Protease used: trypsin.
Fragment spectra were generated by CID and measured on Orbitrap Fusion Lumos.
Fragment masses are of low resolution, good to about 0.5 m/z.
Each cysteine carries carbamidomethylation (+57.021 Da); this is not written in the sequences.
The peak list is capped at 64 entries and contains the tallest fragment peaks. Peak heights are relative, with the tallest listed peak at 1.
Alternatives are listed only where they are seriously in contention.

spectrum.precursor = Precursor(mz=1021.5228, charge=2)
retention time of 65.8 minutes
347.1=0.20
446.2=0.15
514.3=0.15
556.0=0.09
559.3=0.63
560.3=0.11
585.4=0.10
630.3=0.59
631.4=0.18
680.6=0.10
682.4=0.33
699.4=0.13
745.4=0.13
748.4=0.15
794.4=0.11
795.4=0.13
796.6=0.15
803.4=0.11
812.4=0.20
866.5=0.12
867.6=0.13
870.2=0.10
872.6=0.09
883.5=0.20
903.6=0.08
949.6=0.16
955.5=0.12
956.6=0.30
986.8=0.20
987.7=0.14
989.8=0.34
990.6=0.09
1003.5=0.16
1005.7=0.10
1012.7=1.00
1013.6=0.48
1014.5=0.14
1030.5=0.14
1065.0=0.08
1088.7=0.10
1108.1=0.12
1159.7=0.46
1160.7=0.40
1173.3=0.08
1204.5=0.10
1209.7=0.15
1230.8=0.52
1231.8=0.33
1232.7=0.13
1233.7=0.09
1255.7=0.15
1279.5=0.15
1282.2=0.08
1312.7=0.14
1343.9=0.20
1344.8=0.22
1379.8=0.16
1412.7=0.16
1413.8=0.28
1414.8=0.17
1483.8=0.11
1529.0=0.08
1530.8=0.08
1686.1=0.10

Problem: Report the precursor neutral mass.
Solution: Applying (m/z − 1.00728) × 2 yields 2041.031 Da.

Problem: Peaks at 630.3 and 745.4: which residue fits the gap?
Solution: The match is aspartate (D): gap 115.1, residue mass 115.0.

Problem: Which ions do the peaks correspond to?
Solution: y3 +TAR 347.1 | y5 +PD 559.3 | y6 +A 630.3 | y7 +D 745.4 | y9 +PL 955.5 | y11 +FG 1159.7 | y12 +A 1230.8 | y13 +L 1343.9 | y15 +NA 1529.0 | b5 514.3 | b7 +NA 699.4 | b8 +L 812.4 | b9 +A 883.5 | b10 +F 1030.5 | b14 1412.7 | b15 +A 1483.8 | b7-NH3 682.4 | b8-H2O 794.4 | b8-NH3 795.4 | b9-NH3 866.5 | y5 13C 560.3 | y6 13C 631.4 | y11 13C 1160.7 | y12 13C 1231.8

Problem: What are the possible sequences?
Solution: PIGVM[+15.9949]NALAFGPLDAPDTAR
Certainty: 99%
Other possibilities: none

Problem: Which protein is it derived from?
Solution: Phosphoribosylformylglycinamidine synthase subunit PurL (purL, A0A9X5R4J5), residues 135 to 154.